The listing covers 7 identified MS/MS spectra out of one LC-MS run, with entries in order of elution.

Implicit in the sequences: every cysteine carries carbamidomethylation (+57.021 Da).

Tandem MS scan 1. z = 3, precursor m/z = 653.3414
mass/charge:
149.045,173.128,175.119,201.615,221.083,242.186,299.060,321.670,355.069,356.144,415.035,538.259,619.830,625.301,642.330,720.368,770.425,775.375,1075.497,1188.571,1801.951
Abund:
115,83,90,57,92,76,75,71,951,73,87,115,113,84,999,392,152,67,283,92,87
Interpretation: RVYATEPEELKPQQNR
Match confidence: high
Modifications: none
Precursor error: +0.3 ppm
Explained intensity: 59%
Cleavages seen: 5 of 15
Neutral mass: 1957.002 Da
Matched peaks: 175.12 [y1+], 242.19 [internal-LK], 321.67 [y5++], 356.14 [internal-EPE], 538.26 [b9++], 619.83 [y10++], 625.30 [y5-NH3+], 642.33 [y5+], 720.37 [b6+], 770.43 [y6+], 1075.50 [b9+]

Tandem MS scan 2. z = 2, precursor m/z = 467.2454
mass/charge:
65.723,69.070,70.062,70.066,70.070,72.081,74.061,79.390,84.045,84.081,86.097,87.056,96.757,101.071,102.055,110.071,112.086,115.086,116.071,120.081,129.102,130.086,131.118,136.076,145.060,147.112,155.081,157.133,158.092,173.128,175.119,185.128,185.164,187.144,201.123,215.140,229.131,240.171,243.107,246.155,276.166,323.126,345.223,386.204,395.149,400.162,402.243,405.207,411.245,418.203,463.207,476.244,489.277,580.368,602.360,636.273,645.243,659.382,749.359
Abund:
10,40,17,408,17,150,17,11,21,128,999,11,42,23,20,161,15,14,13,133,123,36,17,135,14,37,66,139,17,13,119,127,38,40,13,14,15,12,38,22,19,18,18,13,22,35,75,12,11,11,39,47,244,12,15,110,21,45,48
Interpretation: IAICAETR
Match confidence: very high
Modifications: only the fixed ones
Precursor error: +1.4 ppm
Explained intensity: 42%
Cleavages seen: 6 of 7
Neutral mass: 932.476 Da
Matched peaks: 74.06 [immonium T], 84.05 [immonium E-H2O], 86.10 [immonium L/I], 102.06 [immonium E], 112.09 [immonium R-NH3], 157.13 [a2+], 158.09 [y1-NH3+], 175.12 [y1+], 185.13 [b2+], 276.17 [y2+], 405.21 [y3+], 476.24 [y4+], 636.27 [y5+], 749.36 [y6+]

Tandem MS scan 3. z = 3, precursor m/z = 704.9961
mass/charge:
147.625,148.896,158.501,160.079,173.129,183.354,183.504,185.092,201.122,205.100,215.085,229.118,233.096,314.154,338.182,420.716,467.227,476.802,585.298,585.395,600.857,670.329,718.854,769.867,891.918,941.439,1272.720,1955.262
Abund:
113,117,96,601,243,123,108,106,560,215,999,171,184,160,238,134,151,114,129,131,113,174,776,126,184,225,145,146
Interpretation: MTVEDTPSGEEQTKIEYR
Match confidence: high
Modifications: none
Precursor error: -0.8 ppm
Explained intensity: 60%
Cleavages seen: 5 of 17
Neutral mass: 2111.966 Da
Matched peaks: 173.13 [internal-TV-CO], 185.09 [internal-PS], 201.12 [internal-TV], 205.10 [a2+], 215.09 [b2-H2O+], 229.12 [internal-VE], 233.10 [b2+], 314.15 [b3-H2O+], 338.18 [y2+], 467.23 [y3+], 670.33 [y11++], 718.85 [y12++]

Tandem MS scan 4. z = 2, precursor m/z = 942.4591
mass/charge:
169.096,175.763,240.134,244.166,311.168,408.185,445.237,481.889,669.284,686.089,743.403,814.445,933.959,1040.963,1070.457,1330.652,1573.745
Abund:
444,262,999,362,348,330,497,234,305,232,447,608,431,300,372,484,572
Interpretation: PAAANEDSSQVANALSNPK
Match confidence: very high
Modifications: none
Precursor error: +0.8 ppm
Explained intensity: 86%
Cleavages seen: 9 of 18
Neutral mass: 1882.904 Da
Matched peaks: 169.10 [b2+], 240.13 [b3+], 244.17 [y2+], 311.17 [b4+], 408.19 [b5-NH3+], 445.24 [y4+], 669.28 [b7+], 743.40 [y7+], 814.45 [y8+], 933.96 [precursor-NH3++], 1070.46 [b11+], 1330.65 [y13+], 1573.75 [y15+]

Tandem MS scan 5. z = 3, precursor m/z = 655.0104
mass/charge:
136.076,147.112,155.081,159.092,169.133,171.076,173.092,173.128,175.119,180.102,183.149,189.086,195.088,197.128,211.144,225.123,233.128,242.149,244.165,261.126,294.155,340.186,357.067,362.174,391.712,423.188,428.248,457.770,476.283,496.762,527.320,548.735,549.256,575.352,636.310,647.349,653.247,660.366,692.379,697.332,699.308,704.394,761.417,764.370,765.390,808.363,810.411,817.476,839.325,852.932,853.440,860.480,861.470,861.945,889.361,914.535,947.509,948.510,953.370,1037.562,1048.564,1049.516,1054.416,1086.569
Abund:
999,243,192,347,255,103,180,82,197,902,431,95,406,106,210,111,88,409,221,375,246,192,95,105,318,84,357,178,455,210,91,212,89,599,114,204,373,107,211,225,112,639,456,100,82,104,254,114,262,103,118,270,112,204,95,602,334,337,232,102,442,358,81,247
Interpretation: LQEAGHQIGDPLEVSTLR
Match confidence: very high
Modifications: none
Precursor error: -3.9 ppm
Explained intensity: 31%
Cleavages seen: 11 of 17
Neutral mass: 1962.009 Da
Matched peaks: 175.12 [y1+], 225.12 [b2-NH3+], 242.15 [b2+], 340.19 [internal-PLE], 457.77 [y8++], 476.28 [y4+], 575.35 [y5+], 636.31 [b6+], 704.39 [y6+], 761.42 [y14++], 764.37 [b7+], 817.48 [y7+], 852.93 [y16-NH3++], 853.44 [y16-NH3++ M+1], 914.54 [y8+], 1049.52 [b10+], 1086.57 [y10+]

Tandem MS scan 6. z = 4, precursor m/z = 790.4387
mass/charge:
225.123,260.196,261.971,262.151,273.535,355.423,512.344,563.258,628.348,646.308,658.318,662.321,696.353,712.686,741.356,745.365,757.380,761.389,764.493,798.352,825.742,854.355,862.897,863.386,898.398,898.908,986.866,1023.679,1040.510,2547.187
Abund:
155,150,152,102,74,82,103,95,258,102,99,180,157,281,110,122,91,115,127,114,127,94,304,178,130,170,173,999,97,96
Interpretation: TVGGKEETHQDDLANEAIKVPLEVLLVIK
Match confidence: high
Modifications: none
Precursor error: +0.7 ppm
Explained intensity: 47%
Cleavages seen: 7 of 28
Neutral mass: 3157.726 Da
Matched peaks: 260.20 [y2+], 512.34 [y9++], 712.69 [b20+++], 741.36 [b14++], 825.74 [b23+++], 862.90 [b16++], 898.40 [b17++], 986.87 [y27+++], 1023.68 [y9+]

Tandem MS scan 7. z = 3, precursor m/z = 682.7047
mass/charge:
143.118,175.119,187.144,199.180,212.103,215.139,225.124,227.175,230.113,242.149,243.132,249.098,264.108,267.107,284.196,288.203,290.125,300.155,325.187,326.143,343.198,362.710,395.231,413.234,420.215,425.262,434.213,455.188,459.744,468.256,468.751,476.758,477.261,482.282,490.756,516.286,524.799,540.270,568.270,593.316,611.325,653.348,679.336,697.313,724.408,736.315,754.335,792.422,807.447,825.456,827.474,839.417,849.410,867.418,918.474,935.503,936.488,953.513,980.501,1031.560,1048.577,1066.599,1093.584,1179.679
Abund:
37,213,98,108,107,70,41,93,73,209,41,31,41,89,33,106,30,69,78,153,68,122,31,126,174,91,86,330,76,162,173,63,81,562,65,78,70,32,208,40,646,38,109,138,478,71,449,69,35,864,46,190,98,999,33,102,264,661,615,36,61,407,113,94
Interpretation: STHEIEGIILQTLEGHLR
Match confidence: very high
Modifications: none
Precursor error: +0.8 ppm
Explained intensity: 89%
Cleavages seen: 15 of 17
Neutral mass: 2045.092 Da
Matched peaks: 175.12 [y1+], 187.14 [internal-TL-CO], 199.18 [internal-II-CO], 212.10 [internal-QT-H2O], 215.14 [internal-TL], 225.12 [internal-EI-H2O], 227.18 [internal-II], 230.11 [internal-QT], 242.15 [internal-LQ], 243.13 [internal-EI], 249.10 [internal-HE-H2O], 267.11 [internal-HE], 284.20 [internal-GII], 288.20 [y2+], 300.16 [internal-IEG], 325.19 [internal-LQT-H2O], 326.14 [b3+], 343.20 [internal-LQT], 362.71 [y6++], 413.23 [y7++], 425.26 [y3+], 434.21 [b8++], 455.19 [b4+], 468.26 [y8-H2O++], 468.75 [y8-NH3++], 477.26 [y8++], 482.28 [y4+], 490.76 [b9++], 524.80 [y9-H2O++], 568.27 [b5+], 593.32 [y5-H2O+], 611.33 [y5+], 697.31 [b6+], 724.41 [y6+], 754.34 [b7+], 807.45 [y7-H2O+], 825.46 [y7+], 849.41 [b8-H2O+], 867.42 [b8+], 935.50 [y8-H2O+], 936.49 [b17++], 953.51 [y8+], 980.50 [b9+], 1066.60 [y9+], 1093.58 [b10+], 1179.68 [y10+]

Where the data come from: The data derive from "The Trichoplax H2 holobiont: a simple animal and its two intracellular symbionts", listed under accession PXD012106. Source species: Trichoplax sp. H2. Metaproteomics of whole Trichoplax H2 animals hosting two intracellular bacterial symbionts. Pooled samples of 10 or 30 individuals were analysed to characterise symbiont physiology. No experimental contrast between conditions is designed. Recorded for this sample: material: whole animals. Enzyme used for proteolysis: trypsin. The instrument in this experiment was Q Exactive; ions were fragmented by HCD.